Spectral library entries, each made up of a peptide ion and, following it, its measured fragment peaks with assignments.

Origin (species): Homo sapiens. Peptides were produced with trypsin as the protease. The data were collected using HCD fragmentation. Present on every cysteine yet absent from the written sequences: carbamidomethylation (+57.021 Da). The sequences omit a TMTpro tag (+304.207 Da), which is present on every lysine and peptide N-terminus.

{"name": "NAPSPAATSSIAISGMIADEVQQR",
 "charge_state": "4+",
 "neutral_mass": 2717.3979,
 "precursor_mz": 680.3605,
 "peaks": [[110.071, 695], [120.081, 824], [136.075, 286], [141.102, 127, "internal AP-CO"], [157.133, 123], [159.091, 89], [169.097, 107, "internal AP"], [173.128, 86, "internal SI-CO"], [175.118, 371, "y(1)"], [201.123, 145, "internal SI"], [227.758, 84], [230.171, 168], [240.097, 95], [240.134, 151, "internal PAA"], [303.177, 138, "y(2)"], [305.215, 287, "intact tag"], [323.171, 99], [323.225, 146], [341.182, 104, "internal PAAT"], [377.214, 114], [388.287, 146], [418.299, 165], [419.258, 239, "b(1)"], [421.738, 311], [431.235, 236, "y(3)"], [451.320, 868], [457.257, 229], [462.302, 94, "a(2)"], [490.295, 771, "b(2)"], [498.775, 151], [507.780, 271], [508.342, 129], [522.357, 203], [530.302, 269, "y(4)"], [533.286, 95], [542.291, 84], [547.344, 102], [564.403, 91], [567.795, 149], [576.802, 339], [579.379, 122], [585.805, 128], [622.392, 84], [633.339, 116], [637.385, 100], [642.351, 189], [646.385, 139, "a(4)"], [656.368, 364, "b(4)-H2O"], [659.344, 445, "y(5)"], [673.377, 90], [674.379, 999, "b(4)"], [694.406, 137], [753.420, 94, "b(5)-H2O"], [774.371, 591, "y(6)"], [842.470, 241, "b(6)"], [845.408, 979, "y(7)"], [913.504, 141, "b(7)"], [958.491, 367, "y(8)"], [1089.534, 120, "y(9)"], [1146.553, 190, "y(10)"], [1170.599, 105, "b(10)-H2O"], [1233.585, 303, "y(11)"], [1346.666, 86, "y(12)"], [1417.707, 83, "y(13)"]]}
Assignment confidence: 90%

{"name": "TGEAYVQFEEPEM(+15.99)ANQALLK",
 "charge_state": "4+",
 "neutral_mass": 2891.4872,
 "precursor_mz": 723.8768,
 "peaks": [[110.071, 87], [120.081, 291, "imm. F"], [136.075, 652, "imm. Y"], [169.097, 53], [175.119, 354], [227.102, 86], [228.134, 89], [230.171, 125], [231.113, 52], [232.177, 47], [233.181, 80], [271.176, 64], [277.118, 63], [305.215, 143, "intact tag"], [316.165, 57], [374.138, 110, "internal PEM(+15.99)"], [413.720, 66], [422.730, 52], [440.284, 58], [445.172, 51, "internal PEM(+15.99)A"], [451.321, 626, "y(1)"], [468.278, 176], [559.216, 59, "internal PEM(+15.99)AN"], [564.404, 491, "y(2)"], [586.334, 90], [592.327, 217, "b(3)"], [596.336, 115, "y(8)-NH3++"], [603.359, 134], [635.367, 54, "a(4)"], [663.363, 701, "b(4)"], [677.488, 243, "y(3)"], [701.894, 47], [702.394, 85], [704.405, 60], [715.400, 78], [743.405, 127], [748.526, 162, "y(4)"], [798.434, 90, "a(5)"], [800.431, 48], [826.426, 801, "b(5)"], [844.453, 240], [851.474, 77], [925.494, 242, "b(6)"], [979.533, 134], [980.533, 135], [1012.540, 90], [1053.553, 133, "b(7)"], [1142.599, 63], [1215.630, 65], [1217.644, 74], [1218.647, 88], [1242.644, 68], [1268.645, 78], [1269.641, 97], [1272.657, 65], [1273.661, 90], [1284.668, 172], [1285.668, 601], [1286.668, 999], [1289.677, 529], [1290.681, 680], [1291.684, 795], [1316.670, 56], [1319.675, 48]]}
Assignment confidence: 99%

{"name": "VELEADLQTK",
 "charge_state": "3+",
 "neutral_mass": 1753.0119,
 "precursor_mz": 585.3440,
 "peaks": [[140.070, 31], [155.081, 17], [159.076, 17, "internal AD-CO"], [183.076, 44], [184.108, 18], [185.092, 44], [187.071, 50, "internal AD"], [201.123, 156, "internal DL-CO"], [212.102, 23], [213.086, 43], [215.139, 22, "internal EL-CO"], [225.123, 23, "internal EL-H2O"], [226.165, 20, "y(1)++"], [229.117, 36, "internal DL"], [230.171, 80], [232.177, 24], [233.180, 33], [242.149, 44, "internal LQ"], [243.134, 84, "internal EL"], [254.149, 29], [267.167, 22], [267.683, 24, "y(2)-H2O++"], [276.689, 22, "y(2)++"], [298.102, 75, "internal EAD-H2O"], [305.215, 117, "intact tag"], [309.200, 26], [316.113, 29, "internal EAD"], [322.707, 75], [323.198, 109], [331.712, 118, "y(3)-H2O++"], [376.289, 64, "a(1)"], [379.741, 17], [388.229, 63], [388.286, 45], [404.283, 300, "b(1)"], [451.320, 535, "y(1)"], [505.330, 34, "a(2)"], [532.322, 26], [533.325, 750, "b(2)"], [551.365, 28], [552.367, 748, "y(2)"], [562.352, 54], [617.394, 19], [618.414, 68, "a(3)"], [628.401, 31, "b(3)-H2O"], [644.404, 37], [645.389, 143], [646.409, 790, "b(3)"], [662.415, 133, "y(3)-H2O"], [663.399, 233, "y(3)-NH3"], [680.426, 216, "y(3)"], [747.456, 56, "a(4)"], [757.441, 18, "b(4)-H2O"], [774.449, 19], [775.449, 582, "b(4)"], [793.510, 26, "y(4)"], [846.488, 139, "b(5)"], [908.534, 22, "y(5)"], [943.504, 44, "b(6)-H2O"], [944.520, 19], [960.512, 21], [961.514, 999, "b(6)"], [1008.561, 23], [1074.594, 47, "b(7)"]]}
Assignment confidence: 99%

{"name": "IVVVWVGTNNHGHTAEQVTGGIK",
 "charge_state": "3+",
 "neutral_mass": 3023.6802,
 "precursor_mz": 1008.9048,
 "peaks": [[110.071, 357, "imm. H"], [159.092, 92, "imm. W"], [175.119, 78], [195.087, 97, "internal HG"], [230.171, 289], [232.178, 106], [233.182, 196], [305.215, 356, "intact tag"], [388.289, 78], [390.304, 326, "a(1)"], [406.264, 78], [418.300, 978, "b(1)"], [434.258, 792], [451.321, 793, "y(1)"], [517.368, 761, "b(2)"], [564.405, 134, "y(2)"], [616.436, 872, "b(3)"], [618.341, 202], [621.425, 233, "y(3)"], [678.447, 459, "y(4)"], [715.504, 999, "b(4)"], [740.433, 206], [753.410, 289], [762.937, 76], [763.390, 156], [779.495, 634, "y(5)"], [781.406, 610], [790.947, 115, "b(12)++"], [791.446, 144, "b(12)++ isotope"], [820.449, 106], [839.497, 105], [845.480, 89], [845.979, 202], [859.477, 99, "b(13)++"], [859.977, 163, "b(13)++ isotope"], [873.591, 84, "a(5)"], [878.461, 225], [878.566, 196, "y(6)"], [888.495, 88], [901.493, 88, "b(14)-NH3++"], [901.586, 303, "b(5)"], [981.502, 243], [991.597, 93], [1000.652, 261, "b(6)"], [1003.560, 299], [1006.622, 144, "y(7)"], [1010.546, 168], [1013.527, 99], [1065.561, 84, "b(17)-NH3++"], [1074.575, 145], [1124.116, 90], [1135.663, 144, "y(8)"], [1147.601, 93], [1156.099, 161], [1197.126, 77], [1206.701, 186, "y(9)"], [1207.703, 202, "y(9) isotope"], [1304.713, 128], [1307.746, 185, "y(10)"], [1432.792, 124], [1444.805, 89, "y(11)"], [1445.797, 101, "y(11) isotope"], [1501.839, 99, "y(12)"], [1502.837, 159, "y(12) isotope"]]}
Assignment confidence: 99%

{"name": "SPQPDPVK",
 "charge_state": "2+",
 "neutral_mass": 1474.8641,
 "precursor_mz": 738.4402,
 "peaks": [[110.071, 38], [115.086, 35], [175.119, 41], [176.160, 18], [179.170, 18], [213.086, 35, "internal PD"], [226.118, 146, "internal PQ"], [227.744, 23], [227.758, 30], [230.170, 121], [232.177, 27], [233.180, 82], [274.187, 17], [305.214, 151, "intact tag"], [324.225, 23], [348.257, 26], [364.252, 135, "a(1)"], [374.236, 22], [388.289, 51], [392.214, 26], [392.247, 514, "b(1)"], [409.209, 24, "internal PDPV"], [418.301, 16], [427.297, 32], [438.200, 60, "internal PQPD"], [451.320, 392, "y(1)"], [452.285, 25], [486.304, 29], [487.303, 34], [491.318, 18], [506.327, 29], [522.359, 18], [550.389, 56, "y(2)"], [552.368, 27], [580.365, 24], [589.363, 97, "a(3)"], [617.358, 270, "b(3)"], [626.344, 19], [646.435, 18], [647.440, 999, "y(3)"], [668.296, 17], [696.422, 219], [699.384, 48], [705.907, 21], [710.435, 23], [762.468, 36, "y(4)"], [781.368, 104], [829.437, 348, "b(5)"], [859.519, 368, "y(5)"], [923.489, 32], [927.511, 18], [970.551, 37, "y(6)-NH3"], [1025.559, 51, "b(7)"], [1027.488, 16], [1049.593, 35], [1084.628, 121, "y(7)"], [1171.661, 32], [1255.676, 21], [1313.746, 25], [1314.733, 108], [1315.744, 114], [1318.724, 45], [1319.744, 42], [1321.747, 44]]}
Assignment confidence: 99%

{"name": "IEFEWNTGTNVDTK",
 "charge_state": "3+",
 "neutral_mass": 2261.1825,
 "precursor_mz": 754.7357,
 "peaks": [[110.071, 136], [120.080, 131, "imm. F"], [136.075, 74], [141.065, 34, "internal TG-H2O"], [159.076, 47, "internal TG"], [159.091, 572, "imm. W"], [170.059, 24], [171.076, 34], [175.119, 75], [186.123, 72, "internal NV-CO"], [187.086, 45], [188.102, 30, "internal NT-CO"], [198.087, 66, "internal NT-H2O"], [199.071, 28], [214.118, 50, "internal NV"], [216.097, 134, "internal NT"], [230.171, 94], [232.178, 30], [233.180, 43], [242.113, 33], [255.108, 54, "internal NTG-H2O"], [273.119, 27, "internal NTG"], [284.103, 73], [298.119, 27], [301.129, 58, "internal WN"], [305.215, 135, "intact tag"], [323.226, 27], [356.155, 42], [388.289, 46], [390.304, 83, "a(1)"], [418.299, 215, "b(1)"], [451.320, 321, "y(1)"], [505.266, 34], [519.346, 26, "a(2)"], [547.341, 279, "b(2)"], [548.338, 37], [552.368, 383, "y(2)"], [582.360, 30], [603.808, 33], [612.815, 33], [649.385, 91, "y(3)-H2O"], [666.412, 59, "a(3)"], [667.394, 642, "y(3)"], [694.410, 318, "b(3)"], [703.467, 31], [748.452, 26, "y(4)-H2O"], [766.461, 165, "y(4)"], [776.449, 32], [795.457, 119, "a(4)"], [805.438, 27, "b(4)-H2O"], [822.448, 53], [823.451, 999, "b(4)"], [863.481, 25, "y(5)-NH3"], [880.506, 97, "y(5)"], [981.541, 124, "a(5)"], [994.514, 32], [1009.530, 228, "b(5)"], [1038.576, 46, "y(7)"], [1123.573, 141, "b(6)"], [1224.618, 33, "b(7)"], [1346.708, 30], [1347.708, 65], [1351.719, 32], [1352.729, 53]]}
Assignment confidence: 99%